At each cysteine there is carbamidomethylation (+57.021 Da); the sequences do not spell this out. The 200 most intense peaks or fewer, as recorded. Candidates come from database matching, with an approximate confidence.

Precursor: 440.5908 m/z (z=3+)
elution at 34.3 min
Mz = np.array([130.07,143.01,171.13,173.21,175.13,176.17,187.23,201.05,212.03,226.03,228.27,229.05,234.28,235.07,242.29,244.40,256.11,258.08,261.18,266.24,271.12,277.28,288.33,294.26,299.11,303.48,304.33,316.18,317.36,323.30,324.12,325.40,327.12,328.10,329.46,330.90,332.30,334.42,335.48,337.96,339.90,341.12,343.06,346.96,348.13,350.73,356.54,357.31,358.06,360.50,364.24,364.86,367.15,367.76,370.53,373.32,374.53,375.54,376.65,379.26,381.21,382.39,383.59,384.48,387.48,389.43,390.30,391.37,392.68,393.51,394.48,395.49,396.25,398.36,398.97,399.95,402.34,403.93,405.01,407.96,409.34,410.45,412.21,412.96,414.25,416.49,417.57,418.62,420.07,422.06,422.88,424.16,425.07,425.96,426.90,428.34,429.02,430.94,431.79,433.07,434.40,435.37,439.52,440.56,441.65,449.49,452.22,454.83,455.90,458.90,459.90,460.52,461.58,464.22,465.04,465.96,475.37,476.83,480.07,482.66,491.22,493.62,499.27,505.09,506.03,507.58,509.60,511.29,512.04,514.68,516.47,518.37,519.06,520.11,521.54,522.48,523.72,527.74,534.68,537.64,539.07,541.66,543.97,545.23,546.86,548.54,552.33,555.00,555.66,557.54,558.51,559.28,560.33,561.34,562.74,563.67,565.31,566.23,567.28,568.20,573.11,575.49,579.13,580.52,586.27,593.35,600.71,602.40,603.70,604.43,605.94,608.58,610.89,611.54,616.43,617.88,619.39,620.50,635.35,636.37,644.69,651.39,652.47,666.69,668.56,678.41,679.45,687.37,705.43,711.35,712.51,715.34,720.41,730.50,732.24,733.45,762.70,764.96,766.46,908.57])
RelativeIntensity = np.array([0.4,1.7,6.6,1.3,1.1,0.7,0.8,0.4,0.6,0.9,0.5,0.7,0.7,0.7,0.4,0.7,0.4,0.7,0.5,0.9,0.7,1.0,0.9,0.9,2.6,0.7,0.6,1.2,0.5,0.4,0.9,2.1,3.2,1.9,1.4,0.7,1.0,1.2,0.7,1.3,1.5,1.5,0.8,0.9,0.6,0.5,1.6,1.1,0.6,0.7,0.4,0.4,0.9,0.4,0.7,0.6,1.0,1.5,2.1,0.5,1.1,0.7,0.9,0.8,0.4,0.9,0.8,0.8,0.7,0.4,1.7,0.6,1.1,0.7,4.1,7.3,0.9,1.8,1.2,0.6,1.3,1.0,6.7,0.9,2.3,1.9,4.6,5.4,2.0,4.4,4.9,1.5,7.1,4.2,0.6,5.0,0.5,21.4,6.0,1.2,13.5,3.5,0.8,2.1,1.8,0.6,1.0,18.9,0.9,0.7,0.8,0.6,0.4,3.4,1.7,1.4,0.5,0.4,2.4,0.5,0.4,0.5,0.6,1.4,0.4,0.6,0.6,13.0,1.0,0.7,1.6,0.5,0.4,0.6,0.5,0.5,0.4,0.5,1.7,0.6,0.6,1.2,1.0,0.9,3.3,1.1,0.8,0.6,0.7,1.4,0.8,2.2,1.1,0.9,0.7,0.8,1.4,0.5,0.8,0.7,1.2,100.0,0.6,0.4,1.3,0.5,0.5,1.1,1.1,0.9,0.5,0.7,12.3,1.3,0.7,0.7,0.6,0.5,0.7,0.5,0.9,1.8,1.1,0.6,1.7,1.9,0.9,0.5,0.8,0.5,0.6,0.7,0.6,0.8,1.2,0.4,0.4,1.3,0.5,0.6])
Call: VAGAIPVHPGFVR 99%
Mods: none; Matched intensity: 40%; Backbone bonds with an ion: 6 of 12; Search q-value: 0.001; Observed mass: 1318.751 Da; Order taken from the database: P6-P9, G10-R13
Marked peaks: 454.83 is y8^2; 511.29 is y9^2 +I; 546.86 is y10^2 +A; 610.89 is y12^2 +AG; 171.13 is b2 +VA; 299.11 is b4 +GA; 412.21 is b5 +I; 422.06 is b9^2; 575.49 is y11^2 or y5

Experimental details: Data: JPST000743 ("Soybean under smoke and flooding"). Experimental condition: organism: Glycine max. Digestion protease: trypsin. Measured on LTQ Orbitrap. Low-resolution MS/MS; allow 0.5 m/z on fragment masses.